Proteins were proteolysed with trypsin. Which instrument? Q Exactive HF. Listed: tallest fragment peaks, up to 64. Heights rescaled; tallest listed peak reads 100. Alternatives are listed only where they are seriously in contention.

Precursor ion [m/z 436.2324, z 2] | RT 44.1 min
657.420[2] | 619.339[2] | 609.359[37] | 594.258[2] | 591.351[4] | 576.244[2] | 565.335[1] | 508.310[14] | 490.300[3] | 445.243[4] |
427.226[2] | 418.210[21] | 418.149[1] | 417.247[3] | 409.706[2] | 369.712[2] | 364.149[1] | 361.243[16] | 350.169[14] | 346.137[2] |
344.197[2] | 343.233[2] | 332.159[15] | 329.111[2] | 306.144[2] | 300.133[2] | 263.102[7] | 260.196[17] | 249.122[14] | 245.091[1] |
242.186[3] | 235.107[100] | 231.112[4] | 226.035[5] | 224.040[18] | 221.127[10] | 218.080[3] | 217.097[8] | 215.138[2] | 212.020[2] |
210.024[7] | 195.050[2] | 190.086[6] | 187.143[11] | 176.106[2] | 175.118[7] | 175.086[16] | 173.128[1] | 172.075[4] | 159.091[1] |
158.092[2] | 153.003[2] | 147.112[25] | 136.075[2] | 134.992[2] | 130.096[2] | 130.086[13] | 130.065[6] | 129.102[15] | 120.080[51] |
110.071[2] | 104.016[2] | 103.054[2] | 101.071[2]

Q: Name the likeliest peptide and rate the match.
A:
1. DFTFTIK (99%)

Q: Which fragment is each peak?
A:
F immonium 120.08
y1-H2O+ 129.10
y1-NH3+ 130.09
y1+ 147.11
int TI-CO 187.14
int TI 215.14
int FT-CO 221.13
int FT-H2O 231.11
a2+ 235.11
y2-H2O+ 242.19
b2-H2O+ 245.09
int FT 249.12
y2+ 260.20
b2+ 263.10
int TFT-H2O 332.16
y3-H2O+ 343.23
b3-H2O+ 346.14
int TFT 350.17
y3+ 361.24
b3+ 364.15
y6-H2O++ 369.71
parent-H2O++ 427.23
y4-H2O+ 490.30
y4+ 508.31
y5-H2O+ 591.35
b5-H2O+ 594.26
y5+ 609.36

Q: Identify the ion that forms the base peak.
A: The identity of the m/z 235.107 peak is a2+: the first 2 residues (DF), charge 1+, minus CO.

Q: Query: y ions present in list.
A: y1, y2, y3, y4 and y5.